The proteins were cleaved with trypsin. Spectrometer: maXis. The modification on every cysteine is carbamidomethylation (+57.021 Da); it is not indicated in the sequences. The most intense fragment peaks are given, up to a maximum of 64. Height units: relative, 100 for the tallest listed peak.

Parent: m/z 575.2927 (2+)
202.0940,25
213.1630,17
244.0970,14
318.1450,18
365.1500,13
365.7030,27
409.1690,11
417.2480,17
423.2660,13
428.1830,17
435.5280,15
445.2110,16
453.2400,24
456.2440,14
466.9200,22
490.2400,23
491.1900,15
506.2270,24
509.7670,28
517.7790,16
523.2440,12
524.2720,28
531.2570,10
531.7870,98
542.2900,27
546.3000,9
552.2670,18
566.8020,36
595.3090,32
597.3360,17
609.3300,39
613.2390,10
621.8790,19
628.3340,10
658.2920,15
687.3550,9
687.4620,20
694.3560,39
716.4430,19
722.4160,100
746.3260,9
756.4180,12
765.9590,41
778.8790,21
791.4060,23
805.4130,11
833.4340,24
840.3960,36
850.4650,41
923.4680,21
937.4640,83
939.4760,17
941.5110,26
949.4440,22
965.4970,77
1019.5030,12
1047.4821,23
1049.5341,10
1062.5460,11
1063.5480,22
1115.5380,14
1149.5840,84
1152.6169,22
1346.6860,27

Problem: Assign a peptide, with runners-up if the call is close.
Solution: SPDQLADLYK
Confidence: high, 99%
Runners-up: none close

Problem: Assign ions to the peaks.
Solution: 423.2660 (y3) | 428.1830 (b4) | 523.2440 (b5-H2O) | 531.7870 (y9^2+) | 609.3300 (y5) | 722.4160 (y6) | 833.4340 (y7-NH3) | 840.3960 (b8) | 850.4650 (y7) | 965.4970 (y8) | 1062.5460 (y9) | 1149.5840 (parent)